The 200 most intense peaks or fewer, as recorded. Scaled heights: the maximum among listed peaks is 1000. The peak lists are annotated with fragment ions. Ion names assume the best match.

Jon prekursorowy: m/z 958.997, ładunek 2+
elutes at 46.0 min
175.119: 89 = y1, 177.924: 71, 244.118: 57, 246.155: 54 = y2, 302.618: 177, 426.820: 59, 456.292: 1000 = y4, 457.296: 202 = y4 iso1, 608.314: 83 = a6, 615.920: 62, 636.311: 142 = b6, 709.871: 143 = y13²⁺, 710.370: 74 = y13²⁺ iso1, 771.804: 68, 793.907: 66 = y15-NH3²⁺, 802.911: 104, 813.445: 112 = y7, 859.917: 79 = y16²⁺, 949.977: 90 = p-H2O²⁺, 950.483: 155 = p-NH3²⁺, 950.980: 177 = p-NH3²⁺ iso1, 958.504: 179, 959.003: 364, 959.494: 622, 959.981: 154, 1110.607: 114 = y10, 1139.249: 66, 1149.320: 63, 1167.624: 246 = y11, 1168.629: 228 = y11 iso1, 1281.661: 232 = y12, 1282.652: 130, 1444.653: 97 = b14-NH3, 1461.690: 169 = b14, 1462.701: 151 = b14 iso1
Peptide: VVDGQHNGPSLLEDPIAR, 0.99
Formula: C82H133N25O28; Calculated monoisotopic mass: 1915.9752 Da; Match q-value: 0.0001; Taxon: Aspergillus brasiliensis

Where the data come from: The biological source of the sample is Aspergillus brasiliensis CBS 101740. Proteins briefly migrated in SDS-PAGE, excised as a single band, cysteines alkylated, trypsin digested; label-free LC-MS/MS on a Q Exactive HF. Digestion: trypsin. Instrument for these spectra: Q Exactive HF.